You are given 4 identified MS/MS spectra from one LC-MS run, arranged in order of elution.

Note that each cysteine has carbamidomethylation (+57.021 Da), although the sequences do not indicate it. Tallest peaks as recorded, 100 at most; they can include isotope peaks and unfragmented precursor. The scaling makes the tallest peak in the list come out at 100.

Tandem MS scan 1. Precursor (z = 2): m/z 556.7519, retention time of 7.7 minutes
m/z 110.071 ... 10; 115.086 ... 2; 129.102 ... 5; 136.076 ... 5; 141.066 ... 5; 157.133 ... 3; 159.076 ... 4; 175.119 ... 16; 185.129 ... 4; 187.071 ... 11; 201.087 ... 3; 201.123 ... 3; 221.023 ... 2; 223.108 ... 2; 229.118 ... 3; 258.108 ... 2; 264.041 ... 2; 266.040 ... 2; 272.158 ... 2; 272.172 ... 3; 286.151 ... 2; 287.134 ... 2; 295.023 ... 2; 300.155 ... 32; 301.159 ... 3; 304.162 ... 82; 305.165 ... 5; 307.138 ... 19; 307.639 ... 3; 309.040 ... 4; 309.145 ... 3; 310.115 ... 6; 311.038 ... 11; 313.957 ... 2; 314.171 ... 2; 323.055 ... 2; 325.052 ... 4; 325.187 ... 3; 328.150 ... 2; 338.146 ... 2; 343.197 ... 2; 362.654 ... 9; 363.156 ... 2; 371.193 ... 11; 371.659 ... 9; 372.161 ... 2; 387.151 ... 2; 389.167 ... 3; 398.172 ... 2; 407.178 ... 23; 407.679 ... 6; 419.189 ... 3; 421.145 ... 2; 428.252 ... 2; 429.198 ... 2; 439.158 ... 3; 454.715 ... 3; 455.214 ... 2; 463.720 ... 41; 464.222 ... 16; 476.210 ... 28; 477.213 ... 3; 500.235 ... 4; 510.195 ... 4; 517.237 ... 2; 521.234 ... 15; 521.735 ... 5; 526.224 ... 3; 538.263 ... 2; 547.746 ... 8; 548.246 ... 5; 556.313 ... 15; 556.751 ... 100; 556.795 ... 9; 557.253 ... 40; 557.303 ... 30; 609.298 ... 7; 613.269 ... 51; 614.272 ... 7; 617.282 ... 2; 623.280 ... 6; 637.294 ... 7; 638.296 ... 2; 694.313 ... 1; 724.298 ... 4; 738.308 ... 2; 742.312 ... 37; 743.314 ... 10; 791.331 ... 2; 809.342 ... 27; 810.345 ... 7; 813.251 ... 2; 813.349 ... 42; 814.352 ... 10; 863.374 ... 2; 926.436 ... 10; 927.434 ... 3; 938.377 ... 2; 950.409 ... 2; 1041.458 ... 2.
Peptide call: ADLAEHGDER (prob. 0.99)
Peak identities: 556.751 [prec++] | 304.162 [y2] | 613.269 [y5] | 813.349 [y7] | 463.720 [y8++] | 557.253 [prec++ isotope] | 742.312 [y6] | 300.155 [b3] | 476.210 [y4] | 809.342 [b8] | 407.178 [y7++] | 307.138 [y5++] | 175.119 [y1] | 464.222 [y8++ isotope] | 521.234 [y9++] | 187.071 [b2] | 371.193 [b4] | 110.071 [imm. H] | 743.314 [y6 isotope] | 814.352 [y7 isotope] | 926.436 [y8] | 371.659 [y6++] | 362.654 [y6-H2O++] | 547.746 [prec-H2O++] | 810.345 [b8 isotope] | 637.294 [b6] | 609.298 [a6] | 614.272 [y5 isotope] | 407.679 [y7++ isotope] | 310.115 [internal-HGD] | 548.246 [prec-H2O++ isotope] | 521.735 [y9++ isotope] | 305.165 [y2 isotope] | 500.235 [b5] | 185.129 [internal-LA] | 159.076 [a2] | 724.298 [y6-H2O] | 439.158 [internal-EHGD] | 201.087 [internal-AE] | 229.118 [internal-DL] | 307.639 [y5++ isotope] | 301.159 [b3 isotope] | 201.123 [internal-DL-CO] | 477.213 [y4 isotope] | 419.189 [y3] | 454.715 [y8-H2O++] | 927.434 [y8 isotope] | 157.133 [internal-LA-CO] | 343.197 [a4] | 338.146 [internal-AEH] | 363.156 [y6-H2O++ isotope] | 791.331 [b8-H2O] | 272.158 [a3] | 938.377 [b9] | 638.296 [b6 isotope] | 372.161 [y6++ isotope] | 1041.458 [y9] | 287.134 [y2-NH3] | 455.214 [y8-H2O++ isotope] | 286.151 [y2-H2O] | 429.198 [internal-DLAE] | 398.172 [y7-H2O++] | 314.171 [internal-LAE] | 694.313 [b7]

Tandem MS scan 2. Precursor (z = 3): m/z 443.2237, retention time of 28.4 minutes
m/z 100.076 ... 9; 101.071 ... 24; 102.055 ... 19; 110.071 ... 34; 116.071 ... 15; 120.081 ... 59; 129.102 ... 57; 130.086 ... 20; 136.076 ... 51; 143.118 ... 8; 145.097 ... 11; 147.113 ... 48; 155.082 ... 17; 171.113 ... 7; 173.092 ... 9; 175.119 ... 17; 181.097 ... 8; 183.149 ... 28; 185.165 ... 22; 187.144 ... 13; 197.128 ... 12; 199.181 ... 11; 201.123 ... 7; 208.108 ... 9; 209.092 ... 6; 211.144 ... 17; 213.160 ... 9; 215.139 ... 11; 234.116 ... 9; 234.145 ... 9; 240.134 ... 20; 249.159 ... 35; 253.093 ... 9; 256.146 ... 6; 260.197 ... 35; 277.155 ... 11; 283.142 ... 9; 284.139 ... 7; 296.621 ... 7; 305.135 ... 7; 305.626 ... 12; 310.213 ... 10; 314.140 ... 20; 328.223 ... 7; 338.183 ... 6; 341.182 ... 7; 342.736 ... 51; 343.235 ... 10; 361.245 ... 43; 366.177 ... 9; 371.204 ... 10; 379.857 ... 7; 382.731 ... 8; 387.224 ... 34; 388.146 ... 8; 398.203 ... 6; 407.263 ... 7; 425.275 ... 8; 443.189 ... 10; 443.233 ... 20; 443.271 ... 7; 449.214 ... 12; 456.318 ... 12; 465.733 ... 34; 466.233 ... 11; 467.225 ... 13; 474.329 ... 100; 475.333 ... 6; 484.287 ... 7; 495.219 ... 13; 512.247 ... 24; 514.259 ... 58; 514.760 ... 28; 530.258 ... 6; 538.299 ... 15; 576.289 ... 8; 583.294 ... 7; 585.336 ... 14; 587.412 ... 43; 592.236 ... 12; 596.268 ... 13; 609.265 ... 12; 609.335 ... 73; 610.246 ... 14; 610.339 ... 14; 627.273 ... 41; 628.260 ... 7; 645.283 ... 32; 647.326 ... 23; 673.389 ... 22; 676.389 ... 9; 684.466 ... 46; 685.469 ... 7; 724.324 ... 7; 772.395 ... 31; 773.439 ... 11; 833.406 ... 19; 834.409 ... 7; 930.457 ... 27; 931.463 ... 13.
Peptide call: HDLTEFTLHSK (prob. 0.90)
Peak identities: 120.081 [imm. F] | 129.102 [y1-H2O] | 147.113 [y1] | 110.071 [imm. H] | 130.086 [y1-NH3] | 102.055 [imm. E] | 585.336 [y5] | 596.268 [b5] | 467.225 [b4] | 449.214 [b4-H2O] | 371.204 [y3] | 253.093 [b2] | 234.116 [b4++] | 366.177 [b3] | 234.145 [y2] | 484.287 [y4] | 338.183 [a3]
Apparently also in the isolation window: EKTGNDPIITLK/3 at m/z 443.59, with 260.197 [y2] | 361.245 [y3] | 474.329 [y4] | 530.258 [b5] | 587.412 [y5] | 645.283 [b6] | 684.466 [y6]

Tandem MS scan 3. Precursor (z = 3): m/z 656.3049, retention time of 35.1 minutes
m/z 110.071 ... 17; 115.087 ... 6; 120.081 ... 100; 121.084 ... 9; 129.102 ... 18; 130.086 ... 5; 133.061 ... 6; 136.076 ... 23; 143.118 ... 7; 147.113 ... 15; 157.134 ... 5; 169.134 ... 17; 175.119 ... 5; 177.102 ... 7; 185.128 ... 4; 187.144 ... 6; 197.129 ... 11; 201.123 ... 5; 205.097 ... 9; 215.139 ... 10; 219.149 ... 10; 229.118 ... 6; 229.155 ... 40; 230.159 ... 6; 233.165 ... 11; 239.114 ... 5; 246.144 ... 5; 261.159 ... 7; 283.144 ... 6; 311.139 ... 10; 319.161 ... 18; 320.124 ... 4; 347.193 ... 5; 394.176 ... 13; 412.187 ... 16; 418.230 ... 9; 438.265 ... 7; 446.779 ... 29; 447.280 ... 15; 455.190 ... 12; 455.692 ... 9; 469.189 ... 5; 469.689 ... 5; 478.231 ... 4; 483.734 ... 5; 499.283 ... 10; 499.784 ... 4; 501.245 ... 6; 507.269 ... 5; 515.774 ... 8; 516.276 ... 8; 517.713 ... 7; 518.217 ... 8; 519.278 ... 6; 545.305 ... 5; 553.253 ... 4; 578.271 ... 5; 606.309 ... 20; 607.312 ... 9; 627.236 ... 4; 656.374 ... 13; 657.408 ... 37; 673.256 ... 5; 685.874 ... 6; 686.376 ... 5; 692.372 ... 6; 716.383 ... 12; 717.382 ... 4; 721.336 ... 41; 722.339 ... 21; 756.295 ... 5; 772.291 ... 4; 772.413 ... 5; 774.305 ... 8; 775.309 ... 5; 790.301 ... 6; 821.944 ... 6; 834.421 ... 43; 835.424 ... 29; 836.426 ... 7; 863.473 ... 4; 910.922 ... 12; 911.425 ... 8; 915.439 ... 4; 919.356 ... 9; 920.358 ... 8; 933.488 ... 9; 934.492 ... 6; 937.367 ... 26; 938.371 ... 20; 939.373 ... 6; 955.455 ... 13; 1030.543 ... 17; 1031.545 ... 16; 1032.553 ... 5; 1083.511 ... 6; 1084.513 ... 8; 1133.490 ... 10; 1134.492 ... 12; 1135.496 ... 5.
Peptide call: FGDSEHTYPVIDSTVGDK (prob. 0.99)
Peak identities: 120.081 [imm. F] | 834.421 [y8] | 721.336 [y7] | 835.424 [y8 isotope] | 937.367 [b8] | 136.076 [imm. Y] | 722.339 [y7 isotope] | 938.371 [b8 isotope] | 606.309 [y6] | 129.102 [y1-H2O] | 319.161 [y3] | 169.134 [internal-PV-CO] | 1030.543 [y10] | 110.071 [imm. H] | 1031.545 [y10 isotope] | 147.113 [y1] | 455.190 [internal-SEHT] | 1134.492 [b10 isotope] | 197.129 [internal-PV] | 1133.490 [b10] | 121.084 [imm. F isotope] | 933.488 [y9] | 418.230 [y4] | 607.312 [y6 isotope] | 919.356 [b8-H2O] | 205.097 [b2] | 515.774 [y10++] | 516.276 [y10++ isotope] | 518.217 [b9++ isotope] | 920.358 [b8-H2O isotope] | 774.305 [b7] | 836.426 [y8 2nd isotope] | 177.102 [a2] | 517.713 [b9++] | 519.278 [y5] | 229.118 [internal-ID] | 939.373 [b8 2nd isotope] | 934.492 [y9 isotope] | 1032.553 [y10 2nd isotope] | 201.123 [internal-TV] | 469.189 [b8++] | 756.295 [b7-H2O] | 239.114 [internal-HT] | 775.309 [b7 isotope] | 469.689 [b8++ isotope] | 130.086 [y1-NH3] | 673.256 [b6] | 1135.496 [b10 2nd isotope] | 320.124 [b3]

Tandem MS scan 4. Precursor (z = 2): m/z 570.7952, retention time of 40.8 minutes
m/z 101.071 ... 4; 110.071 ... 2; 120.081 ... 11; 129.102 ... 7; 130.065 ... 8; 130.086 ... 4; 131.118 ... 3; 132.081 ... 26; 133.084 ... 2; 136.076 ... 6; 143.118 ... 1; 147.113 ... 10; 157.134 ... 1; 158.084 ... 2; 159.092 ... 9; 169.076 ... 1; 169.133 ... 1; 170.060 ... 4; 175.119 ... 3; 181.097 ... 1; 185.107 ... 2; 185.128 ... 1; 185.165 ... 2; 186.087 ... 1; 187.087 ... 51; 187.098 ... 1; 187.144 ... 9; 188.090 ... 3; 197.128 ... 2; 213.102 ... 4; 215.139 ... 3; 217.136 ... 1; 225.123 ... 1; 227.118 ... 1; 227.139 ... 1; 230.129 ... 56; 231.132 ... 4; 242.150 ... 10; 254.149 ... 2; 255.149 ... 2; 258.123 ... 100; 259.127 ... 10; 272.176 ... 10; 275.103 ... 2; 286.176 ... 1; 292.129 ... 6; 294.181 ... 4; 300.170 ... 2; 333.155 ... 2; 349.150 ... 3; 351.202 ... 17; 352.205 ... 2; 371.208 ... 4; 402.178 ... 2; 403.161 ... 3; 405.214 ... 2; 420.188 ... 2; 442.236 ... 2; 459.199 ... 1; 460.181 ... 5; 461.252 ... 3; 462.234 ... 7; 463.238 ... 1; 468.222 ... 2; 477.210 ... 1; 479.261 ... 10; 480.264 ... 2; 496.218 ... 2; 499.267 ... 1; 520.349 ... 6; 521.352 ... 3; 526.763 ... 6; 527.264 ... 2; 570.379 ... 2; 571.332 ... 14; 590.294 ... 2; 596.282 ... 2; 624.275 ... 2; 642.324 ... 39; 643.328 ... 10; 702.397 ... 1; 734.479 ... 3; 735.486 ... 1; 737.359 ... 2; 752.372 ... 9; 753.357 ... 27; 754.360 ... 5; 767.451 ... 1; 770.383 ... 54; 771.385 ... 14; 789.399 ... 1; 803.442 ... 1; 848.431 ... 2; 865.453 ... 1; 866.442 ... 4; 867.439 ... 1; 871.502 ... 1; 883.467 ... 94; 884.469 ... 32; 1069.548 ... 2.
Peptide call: AWIQYQGFK (prob. 0.99)
Peak identities: 258.123 [b2] | 883.467 [y7] | 230.129 [a2] | 770.383 [y6] | 642.324 [y5] | 884.469 [y7 isotope] | 753.357 [y6-NH3] | 351.202 [y3] | 771.385 [y6 isotope] | 120.081 [imm. F] | 479.261 [y4] | 643.328 [y5 isotope] | 259.127 [b2 isotope] | 272.176 [internal-WI-CO] | 242.150 [internal-IQ] | 147.113 [y1] | 159.092 [imm. W] | 129.102 [y1-H2O] | 462.234 [y4-NH3] | 136.076 [imm. Y] | 292.129 [internal-QY] | 526.763 [y8-NH3++] | 754.360 [y6-NH3 isotope] | 294.181 [y2] | 371.208 [b3] | 130.086 [y1-NH3] | 231.132 [a2 isotope] | 866.442 [y7-NH3] | 101.071 [imm. Q] | 349.150 [internal-YQG] | 461.252 [y4-H2O] | 405.214 [internal-IQY] | 333.155 [internal-QGF] | 1069.548 [y8] | 300.170 [internal-WI] | 420.188 [internal-QYQ] | 480.264 [y4 isotope] | 442.236 [y7++] | 527.264 [y8-NH3++ isotope] | 352.205 [y3 isotope] | 496.218 [internal-YQGF] | 499.267 [b4] | 867.439 [y7-NH3 isotope] | 463.238 [y4-NH3 isotope] | 477.210 [internal-QYQG] | 186.087 [internal-QG]

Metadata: The protease used was trypsin. Spectra from Orbitrap Exploris 480, fragmentation method HCD.